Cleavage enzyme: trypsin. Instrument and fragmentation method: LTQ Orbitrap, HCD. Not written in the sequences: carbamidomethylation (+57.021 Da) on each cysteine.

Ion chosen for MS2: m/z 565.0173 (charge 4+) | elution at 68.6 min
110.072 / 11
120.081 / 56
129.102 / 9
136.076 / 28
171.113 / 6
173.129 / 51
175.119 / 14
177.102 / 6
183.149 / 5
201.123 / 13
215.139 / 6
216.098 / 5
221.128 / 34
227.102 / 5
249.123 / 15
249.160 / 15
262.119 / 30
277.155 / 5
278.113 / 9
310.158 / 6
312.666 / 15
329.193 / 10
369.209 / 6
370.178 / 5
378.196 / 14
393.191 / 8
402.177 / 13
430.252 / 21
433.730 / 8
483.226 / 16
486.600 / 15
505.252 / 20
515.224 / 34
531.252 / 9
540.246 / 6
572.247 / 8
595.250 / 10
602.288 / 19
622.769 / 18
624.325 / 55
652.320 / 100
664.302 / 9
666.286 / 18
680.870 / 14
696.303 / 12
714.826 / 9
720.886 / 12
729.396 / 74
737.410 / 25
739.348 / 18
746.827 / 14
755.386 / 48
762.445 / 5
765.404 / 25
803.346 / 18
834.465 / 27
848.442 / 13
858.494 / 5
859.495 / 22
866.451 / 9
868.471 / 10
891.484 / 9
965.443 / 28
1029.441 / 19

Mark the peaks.
110.072 imm(H), 120.081 imm(F), 175.119 y1+, 262.119 internal-GFG, 329.193 y3-CH4SO+, 370.178 y7-CH4SO++, 393.191 y3+, 402.177 y7++, 433.730 b8++, 483.226 y9-CH4SO++, 505.252 b5+, 515.224 y9++, 531.252 y5-CH4SO+, 540.246 y10-CH4SO++, 572.247 y10++, 595.250 y5+, 602.288 y6-CH4SO+, 622.769 y11++, 624.325 a6+, 652.320 b6+, 664.302 y12-CH4SO++, 666.286 y6+, 696.303 y12++, 714.826 y13-CH4SO++, 737.410 a7+, 739.348 y7-CH4SO+, 746.827 y13++, 765.404 b7+, 803.346 y7+, 848.442 b8-H2O+, 866.451 b8+, 965.443 y9-CH4SO+, 1029.441 y9+

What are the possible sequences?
{"SRGFGFITFTNPEHASDAM[+15.9949]R": 0.99}